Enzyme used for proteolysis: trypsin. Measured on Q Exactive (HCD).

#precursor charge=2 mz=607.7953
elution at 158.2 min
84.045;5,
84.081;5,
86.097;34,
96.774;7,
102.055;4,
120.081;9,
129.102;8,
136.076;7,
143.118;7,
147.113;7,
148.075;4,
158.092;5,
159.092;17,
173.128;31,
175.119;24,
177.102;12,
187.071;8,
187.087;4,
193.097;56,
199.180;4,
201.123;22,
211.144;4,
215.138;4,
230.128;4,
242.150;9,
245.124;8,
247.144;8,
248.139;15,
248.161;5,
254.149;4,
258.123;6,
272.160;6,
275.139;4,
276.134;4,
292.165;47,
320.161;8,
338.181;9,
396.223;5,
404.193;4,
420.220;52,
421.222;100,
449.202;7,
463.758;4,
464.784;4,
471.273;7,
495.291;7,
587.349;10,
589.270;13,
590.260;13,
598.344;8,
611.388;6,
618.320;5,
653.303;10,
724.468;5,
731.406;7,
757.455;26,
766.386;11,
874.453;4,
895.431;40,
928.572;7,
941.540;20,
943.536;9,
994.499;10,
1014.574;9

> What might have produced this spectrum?
[Carbamidomethyl]-YVELWEYR [0.85] or something unlisted [0.15]

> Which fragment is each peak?
mz,ion
84.045,immonium E-18
86.097,immonium L/I
102.055,immonium E
136.076,immonium Y
158.092,y1-17
159.092,immonium W
175.119,y1
193.097,a1
292.165,a2
320.161,b2
338.181,y2
449.202,b3
653.303,y4
766.386,y5
895.431,y6
994.499,y7

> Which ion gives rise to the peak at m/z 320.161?
m/z 320.161 is labelled b2, which refers to the first 2 residues (YV), charge 1+.